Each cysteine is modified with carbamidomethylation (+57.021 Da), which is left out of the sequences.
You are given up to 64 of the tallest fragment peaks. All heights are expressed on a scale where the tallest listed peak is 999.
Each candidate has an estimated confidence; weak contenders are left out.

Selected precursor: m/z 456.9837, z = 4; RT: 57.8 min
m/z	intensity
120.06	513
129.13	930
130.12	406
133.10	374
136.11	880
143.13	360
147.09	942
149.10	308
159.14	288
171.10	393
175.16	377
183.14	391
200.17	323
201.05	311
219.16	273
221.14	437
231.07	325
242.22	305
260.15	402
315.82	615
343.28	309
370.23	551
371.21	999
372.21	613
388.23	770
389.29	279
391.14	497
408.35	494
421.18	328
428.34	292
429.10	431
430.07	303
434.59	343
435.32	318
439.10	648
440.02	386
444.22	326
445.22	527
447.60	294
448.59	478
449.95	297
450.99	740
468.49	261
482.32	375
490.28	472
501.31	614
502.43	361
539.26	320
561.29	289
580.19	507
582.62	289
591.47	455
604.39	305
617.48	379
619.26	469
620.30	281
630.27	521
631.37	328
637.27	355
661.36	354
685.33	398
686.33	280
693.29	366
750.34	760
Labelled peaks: 147.09 (y1) | 260.15 (y2) | 388.23 (y3) | 501.31 (y4) | 661.36 (y5) | 391.14 (b3) | 482.32 (b8^2+) | 582.62 (b10^2+) | 120.06 (F immonium)
Leading candidate: KFDEKESVSNCIQLK
Est. probability: 99%
Modified residues: only the fixed ones
Chemical formula: C78H129N21O27S
Precursor mass error: -1.7 ppm
Intensity explained: 17%
Bond coverage: 7 of 14
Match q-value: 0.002
Protein match: Malignant T-cell-amplified sequence 2 (Mcts2, Q9CQ21)
Organism: Mus musculus
Order not shown by the fragments: K1-D3, E4-V8, S9-N10

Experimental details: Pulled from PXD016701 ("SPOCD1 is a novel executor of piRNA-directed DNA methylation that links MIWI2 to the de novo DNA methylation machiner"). The sample analysed here came from Mus musculus. The sample: material: foetal testis; time: embryonic day 16.5; genotype: wild type; treatment: benzonase; extract: anti-HA immunoprecipitation. Cleavage enzyme: trypsin. Note that the data were acquired on Orbitrap Fusion Lumos with HCD fragmentation. Low-resolution MS/MS; allow 0.5 m/z on fragment masses.